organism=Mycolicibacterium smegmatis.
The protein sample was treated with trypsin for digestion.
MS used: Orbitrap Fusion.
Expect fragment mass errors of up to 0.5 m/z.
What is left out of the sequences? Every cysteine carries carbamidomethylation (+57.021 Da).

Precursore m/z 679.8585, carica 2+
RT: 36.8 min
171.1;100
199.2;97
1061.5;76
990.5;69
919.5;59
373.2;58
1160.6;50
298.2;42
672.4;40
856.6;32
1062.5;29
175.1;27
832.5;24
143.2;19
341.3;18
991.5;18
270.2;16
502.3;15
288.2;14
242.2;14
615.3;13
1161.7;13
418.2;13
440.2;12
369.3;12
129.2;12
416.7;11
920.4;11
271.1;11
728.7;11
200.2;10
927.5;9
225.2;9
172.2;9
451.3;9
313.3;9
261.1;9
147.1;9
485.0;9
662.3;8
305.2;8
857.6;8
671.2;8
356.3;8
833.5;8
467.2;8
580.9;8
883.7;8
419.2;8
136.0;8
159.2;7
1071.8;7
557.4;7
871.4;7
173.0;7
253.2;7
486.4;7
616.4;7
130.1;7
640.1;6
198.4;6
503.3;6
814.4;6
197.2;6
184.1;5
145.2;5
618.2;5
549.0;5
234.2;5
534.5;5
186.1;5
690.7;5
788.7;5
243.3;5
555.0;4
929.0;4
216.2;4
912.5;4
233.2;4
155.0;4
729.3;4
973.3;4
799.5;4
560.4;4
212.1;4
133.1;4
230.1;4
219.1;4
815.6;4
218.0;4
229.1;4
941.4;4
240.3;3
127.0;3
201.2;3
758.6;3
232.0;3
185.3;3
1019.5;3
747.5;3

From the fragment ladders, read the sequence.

A neutral mass of 1357.702 Da follows from the precursor at m/z 679.8585 with charge 2+.

y fragments, read from the C-terminus, starting with one water and one proton (19.018):
y1 175.1: +156.1 = R
y3 373.2: +198.1 = possibly P + T, or V + V (order not shown)
y4 502.3: +129.1 = E
y5 615.3: +113.0 = L/I
y6 672.4: +57.1 = G
y7 832.5: +160.1 = C(+57.02)
y8 919.5: +87.0 = S
y9 990.5: +71.0 = A
y10 1061.5: +71.0 = A
y11 1160.6: +99.1 = V
Subtract the last y ion from the whole peptide (MH+): 198.1 = possibly P + T, or V + V (order not shown)

We read the b series from the N-terminus, starting from a proton (1.007):
b2 199.2: +198.2 = possibly P + T, or V + V (order not shown)
b3 298.2: +99.0 = V
b4 369.3: +71.1 = A
b5 440.2: +70.9 = A

Partial sequence: <gap 198.2>VAASCGLE<gap 198.1>R. Mass does not tell L from I, so L stands for either.

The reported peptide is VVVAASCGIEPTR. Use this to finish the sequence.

VV weighs 198.137, for the gap of 198.2.
PT weighs 198.100, for the gap of 198.1.
Peptide mass: 1357.702 Da (calculated).

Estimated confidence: 99%
Labelled peaks: y1 +R = 175.1, y3 +PT = 373.2, y4 +E = 502.3, y5 +I = 615.3, y6 +G = 672.4, y7 +C = 832.5, y7++ = 416.7, y8 +S = 919.5, y9 +A = 990.5, y10 +A = 1061.5, y11 +V = 1160.6, y11++ = 580.9, b2 +VV = 199.2, b3 +V = 298.2, b4 +A = 369.3, b5 +A = 440.2, y3-NH3 = 356.3, y7-H2O = 814.4, y8-H2O++ = 451.3, a2 = 171.1, a3 = 270.2, a4 = 341.3, y4 iso1 = 503.3, y5 iso1 = 616.4, y7-H2O iso1 = 815.6, y7 iso1 = 833.5, y8 iso1 = 920.4, y9 iso1 = 991.5, y10 iso1 = 1062.5, y11 iso1 = 1161.7